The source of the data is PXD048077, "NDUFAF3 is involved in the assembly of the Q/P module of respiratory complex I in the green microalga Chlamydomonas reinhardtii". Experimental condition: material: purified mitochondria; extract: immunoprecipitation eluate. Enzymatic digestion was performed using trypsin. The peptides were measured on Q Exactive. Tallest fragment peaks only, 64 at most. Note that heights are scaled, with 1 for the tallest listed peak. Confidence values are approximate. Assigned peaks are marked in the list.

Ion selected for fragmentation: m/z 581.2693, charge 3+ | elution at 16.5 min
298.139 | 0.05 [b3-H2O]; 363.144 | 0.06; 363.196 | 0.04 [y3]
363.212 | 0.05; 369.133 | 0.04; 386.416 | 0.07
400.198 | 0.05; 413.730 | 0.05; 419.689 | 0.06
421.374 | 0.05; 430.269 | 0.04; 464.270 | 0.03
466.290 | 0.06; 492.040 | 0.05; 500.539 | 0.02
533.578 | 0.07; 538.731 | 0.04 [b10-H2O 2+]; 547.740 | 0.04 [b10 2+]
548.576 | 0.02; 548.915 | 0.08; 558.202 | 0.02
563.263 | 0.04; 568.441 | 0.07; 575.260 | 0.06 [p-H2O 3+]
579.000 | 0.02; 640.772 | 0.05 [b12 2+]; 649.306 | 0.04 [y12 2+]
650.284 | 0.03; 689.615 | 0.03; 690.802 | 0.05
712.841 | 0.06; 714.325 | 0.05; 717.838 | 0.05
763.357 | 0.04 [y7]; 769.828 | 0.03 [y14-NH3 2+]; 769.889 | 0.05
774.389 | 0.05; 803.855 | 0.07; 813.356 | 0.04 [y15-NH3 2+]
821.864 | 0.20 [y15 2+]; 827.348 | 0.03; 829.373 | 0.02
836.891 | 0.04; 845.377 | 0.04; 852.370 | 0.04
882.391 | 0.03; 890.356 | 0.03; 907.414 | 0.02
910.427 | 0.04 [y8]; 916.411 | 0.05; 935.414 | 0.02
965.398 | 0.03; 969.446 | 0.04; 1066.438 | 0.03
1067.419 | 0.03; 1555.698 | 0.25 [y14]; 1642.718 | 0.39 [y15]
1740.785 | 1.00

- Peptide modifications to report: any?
  The answer is no.

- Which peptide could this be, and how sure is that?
  VSEEDSKGFDADVSTR - 99%